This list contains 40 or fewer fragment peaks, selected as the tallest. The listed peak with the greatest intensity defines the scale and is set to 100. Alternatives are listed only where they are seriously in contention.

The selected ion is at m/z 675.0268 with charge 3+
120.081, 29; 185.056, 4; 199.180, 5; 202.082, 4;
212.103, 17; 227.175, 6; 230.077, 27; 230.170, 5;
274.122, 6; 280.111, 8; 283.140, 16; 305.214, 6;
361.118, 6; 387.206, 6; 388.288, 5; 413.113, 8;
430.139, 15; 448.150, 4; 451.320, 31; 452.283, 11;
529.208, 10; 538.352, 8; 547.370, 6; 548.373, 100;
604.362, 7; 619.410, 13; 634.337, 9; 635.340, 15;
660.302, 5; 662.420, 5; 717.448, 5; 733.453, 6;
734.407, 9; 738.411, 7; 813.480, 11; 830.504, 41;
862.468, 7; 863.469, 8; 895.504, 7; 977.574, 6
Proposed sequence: DNMSVILIC[+57.0215]FPNAPK[+304.2071]
Estimated confidence: confident
Also possible: -
Modifications: carbamidomethylation on C9 and a TMTpro tag on K15
Precursor error: -0.9 ppm
Bonds covered: 10 of 14
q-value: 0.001
Protein: Protein phosphatase 1A (Ppm1a, P20650)
Residues: 282-296
Species: Rattus norvegicus
Observed mass: 2022.059 Da
Residues the ladder does not order: D1-N2, V5-I6, L7-C9
Fragment assignments: 548.373 = y(2) | 830.504 = y(5) | 451.320 = y(1) | 120.081 = imm(F) | 230.077 = b(2) | 212.103 = internal-PN | 283.140 = internal-PNA | 430.139 = b(4)-H2O | 619.410 = y(3) | 813.480 = y(5)-NH3 | 529.208 = b(5)-H2O | 305.214 = cleaved tag | 387.206 = internal-LIC[+57.0215] | 977.574 = y(6) | 733.453 = y(4) | 227.175 = internal-IL | 274.122 = internal-IC[+57.0215] | 361.118 = b(3) | 660.302 = b(6) | 199.180 = internal-IL-CO | 448.150 = b(4) | 202.082 = a(2)

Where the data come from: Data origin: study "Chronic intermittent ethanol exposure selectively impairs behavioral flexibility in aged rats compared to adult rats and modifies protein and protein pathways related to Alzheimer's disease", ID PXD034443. The biological material was derived from Rattus norvegicus. The sample: material: hippocampus; time: young adult (8 weeks old at start); tmt mix: ethanol gavage and water gavage rats; fraction: 8. The proteins were cleaved with trypsin. The measurements were made on Q Exactive HF.